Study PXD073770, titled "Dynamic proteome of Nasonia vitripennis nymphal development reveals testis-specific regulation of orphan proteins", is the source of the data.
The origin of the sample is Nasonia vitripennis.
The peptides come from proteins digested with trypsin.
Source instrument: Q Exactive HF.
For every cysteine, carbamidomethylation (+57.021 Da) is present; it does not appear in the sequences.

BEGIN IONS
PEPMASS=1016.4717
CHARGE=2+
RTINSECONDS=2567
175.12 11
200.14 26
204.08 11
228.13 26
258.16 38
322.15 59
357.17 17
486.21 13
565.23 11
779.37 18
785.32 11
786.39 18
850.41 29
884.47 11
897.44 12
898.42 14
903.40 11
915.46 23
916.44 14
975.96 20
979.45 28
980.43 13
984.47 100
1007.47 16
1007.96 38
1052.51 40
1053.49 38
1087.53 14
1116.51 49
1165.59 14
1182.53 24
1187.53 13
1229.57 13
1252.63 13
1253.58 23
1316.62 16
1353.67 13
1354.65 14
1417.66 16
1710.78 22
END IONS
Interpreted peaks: 175.12 [y1 +R], 322.15 [y2 +M[Oxidation]], 565.23 [y4 +QD], 779.37 [y6 +TL], 850.41 [y7 +A], 979.45 [y8 +E], 1116.51 [y9 +H], 1316.62 [y11 +SL], 1417.66 [y12 +T], 228.13 [b2 +NL], 357.17 [b3 +E], 486.21 [b4 +E], 1053.49 [b9], 1182.53 [b10 +E], 1253.58 [b11 +A], 1710.78 [b15], 258.16 [y2-CH4SO], 915.46 [y8-CH4SO], 1052.51 [y9-CH4SO], 1165.59 [y10-CH4SO], 1252.63 [y11-CH4SO], 1353.67 [y12-CH4SO], 785.32 [b7-H2O], 898.42 [b8-H2O], 200.14 [a2], 984.47 [prec-CH4SO²⁺], 1007.47 [prec-H2O²⁺], 1007.96 [prec-NH3²⁺]
Best candidate: NLEEETSLHEATLQDM[Oxidation]R
Reliability: 99%
Mods: oxidation on M16 | Theoretical neutral mass: 2030.9215 Da | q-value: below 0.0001 | Measured neutral mass: 2030.929 Da